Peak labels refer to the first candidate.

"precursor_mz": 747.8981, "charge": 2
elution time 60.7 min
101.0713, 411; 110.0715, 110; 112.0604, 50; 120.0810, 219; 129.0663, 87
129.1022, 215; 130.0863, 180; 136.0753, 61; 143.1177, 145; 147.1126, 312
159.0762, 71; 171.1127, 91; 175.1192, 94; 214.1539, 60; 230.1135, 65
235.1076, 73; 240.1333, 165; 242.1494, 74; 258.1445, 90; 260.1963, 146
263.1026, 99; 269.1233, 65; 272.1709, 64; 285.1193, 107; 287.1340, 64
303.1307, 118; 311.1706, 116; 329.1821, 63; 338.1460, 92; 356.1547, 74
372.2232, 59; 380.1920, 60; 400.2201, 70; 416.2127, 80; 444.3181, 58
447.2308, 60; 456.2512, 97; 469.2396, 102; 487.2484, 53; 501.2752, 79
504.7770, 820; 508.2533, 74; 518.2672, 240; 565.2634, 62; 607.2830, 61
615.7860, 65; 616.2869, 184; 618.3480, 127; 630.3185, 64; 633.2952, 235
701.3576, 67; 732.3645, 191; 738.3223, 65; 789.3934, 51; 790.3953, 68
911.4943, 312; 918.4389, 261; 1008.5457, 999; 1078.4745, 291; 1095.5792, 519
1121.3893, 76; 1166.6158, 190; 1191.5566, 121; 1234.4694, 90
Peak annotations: 175.12 is y1 +R | 272.17 is y2 +P | 501.28 is y5 +TGA | 630.32 is y6 +E | 701.36 is y7 +A | 911.49 is y9 +PL | 456.25 is y9^2 | 1008.55 is y10 +P | 504.78 is y10^2 | 1166.62 is y12 +AS | 171.11 is b2 +GL | 258.14 is b3 +S | 329.18 is b4 +A | 400.22 is b5 +A | 487.25 is b6 +S | 240.13 is b3-18 | 311.17 is b4-18 | 469.24 is b6-18 | 143.12 is a2 | 372.22 is a5 | 101.07 is int GA-28 | 129.07 is int GA | 159.08 is int SA | 230.11 is int SAA
Likeliest peptide: GLSAASPPLAETGAPR
Probability: 99%
Also possible: none
Calculated mass: 1493.7838 Da; Backbone bonds with an ion: 11 of 15; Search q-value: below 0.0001; Species: Homo sapiens; Neutral mass: 1493.782 Da

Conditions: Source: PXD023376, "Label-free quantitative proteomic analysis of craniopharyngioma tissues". The sample under study is from Homo sapiens. Label-free proteomic comparison of the two craniopharyngioma subtypes, adamantinomatous (ACP) and papillary (PCP), using frozen tumor tissue. Six ACP and six PCP tumors were each analysed by single-run LC-MS/MS to find subtype-associated protein changes. Recorded for this sample: material: tumor tissue; clinical group: adamantinomatous craniopharyngioma. Enzyme: trypsin. Spectra were recorded on Q Exactive Plus using HCD fragmentation.